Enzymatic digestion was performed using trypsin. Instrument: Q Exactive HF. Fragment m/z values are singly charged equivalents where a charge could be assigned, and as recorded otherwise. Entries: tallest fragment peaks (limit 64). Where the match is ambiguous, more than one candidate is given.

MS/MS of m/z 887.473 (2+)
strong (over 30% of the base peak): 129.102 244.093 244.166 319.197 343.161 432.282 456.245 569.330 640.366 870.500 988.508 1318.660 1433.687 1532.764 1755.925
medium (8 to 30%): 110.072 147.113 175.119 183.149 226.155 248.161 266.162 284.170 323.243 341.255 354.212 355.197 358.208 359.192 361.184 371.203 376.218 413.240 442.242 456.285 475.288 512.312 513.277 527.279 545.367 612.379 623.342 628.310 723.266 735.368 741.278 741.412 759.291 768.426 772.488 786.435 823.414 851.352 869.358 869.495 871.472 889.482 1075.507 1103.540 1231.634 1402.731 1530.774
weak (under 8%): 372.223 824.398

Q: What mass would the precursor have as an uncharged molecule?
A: The neutral mass is 1772.931 Da, from (m/z − 1.00728) × 2.

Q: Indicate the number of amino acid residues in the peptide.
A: Its length is 16 residues.

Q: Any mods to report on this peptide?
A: Yes. The peptide carries the following: deamidation on N4.

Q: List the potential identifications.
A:
* KLVN[+0.9840]SKDGPVSFEQPK [0.99]

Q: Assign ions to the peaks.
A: {"129.10": "y1-18", "147.11": "y1", "226.16": "y2-18", "244.17": "y2", "323.24": "b3-18", "341.26": "b3", "354.21": "y3-18", "355.20": "y3-17", "372.22": "y3", "456.29": "b4", "735.37": "y6", "768.43": "b7-18", "786.44": "b7", "823.41": "y15(2+)", "988.51": "y9", "1103.54": "y10", "1231.63": "y11", "1318.66": "y12", "1402.73": "b13", "1433.69": "y13", "1530.77": "b14", "1532.76": "y14"}

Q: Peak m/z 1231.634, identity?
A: m/z 1231.634 represents y11, namely the last 11 residues (KDGPVSFEQPK), charge 1+.

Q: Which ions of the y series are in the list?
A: y1, y2, y3, y6, y9, y10, y11, y12, y13, y14 and y15.

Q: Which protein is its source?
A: Ribulose bisphosphate carboxylase/oxygenase activase, chloroplastic (LOC100836073, I1IJ15), residues 363 to 378.